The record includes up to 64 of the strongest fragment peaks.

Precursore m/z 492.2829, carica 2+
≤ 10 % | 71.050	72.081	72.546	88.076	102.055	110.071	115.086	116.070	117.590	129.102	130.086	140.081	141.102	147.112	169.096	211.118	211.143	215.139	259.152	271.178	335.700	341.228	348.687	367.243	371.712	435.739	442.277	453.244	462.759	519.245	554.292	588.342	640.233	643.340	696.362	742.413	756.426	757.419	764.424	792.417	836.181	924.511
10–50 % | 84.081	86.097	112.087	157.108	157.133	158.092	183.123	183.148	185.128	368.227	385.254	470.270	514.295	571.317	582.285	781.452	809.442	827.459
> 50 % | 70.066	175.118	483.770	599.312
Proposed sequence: RALEEPIR
Estimated probability: 0.99
Mods: none | Chemical formula: C42H74N14O13 | Precursor error: -4.8 ppm | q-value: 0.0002 | From protein: Chaperonin GroEL (groEL, A0A0K2G9S5) | Location: 443-450 | Species: Nitrospira moscoviensis | Observed mass: 982.551 Da
Explained peaks: 70.066 [imm. P]; 86.097 [imm. L/I]; 102.055 [imm. E]; 112.087 [imm. R-NH3]; 157.108 [y1-H2O]; 157.133 [internal AL-CO]; 158.092 [y1-NH3]; 175.118 [y1]; 183.148 [internal PI-CO]; 185.128 [internal AL]; 211.118 [b2-NH3]; 211.143 [internal PI]; 271.178 [y2-NH3]; 341.228 [b3]; 348.687 [b6 2+]; 367.243 [y3-H2O]; 368.227 [y3-NH3]; 385.254 [y3]; 442.277 [a4]; 453.244 [b4-NH3]; 470.270 [b4]; 483.770 [precursor-NH3 2+]; 514.295 [y4]; 571.317 [a5]; 582.285 [b5-NH3]; 599.312 [b5]; 643.340 [y5]; 696.362 [b6]; 756.426 [y6]; 781.452 [a7]; 792.417 [b7-NH3]; 809.442 [b7]; 827.459 [y7]

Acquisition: The sample originates from Nitrospira moscoviensis. Conditions of this sample: run type: fraction series; strain: M-1; genome: NZ_CP011801.1; material: cells; medium: NOB mineral salts medium with nitrite; setting: membrane bioreactor, steady state; extract: soluble protein fraction, high pH reversed-phase fractionated; fraction: high pH fraction 2. Digestion enzyme: trypsin. The spectra were recorded on Q Exactive.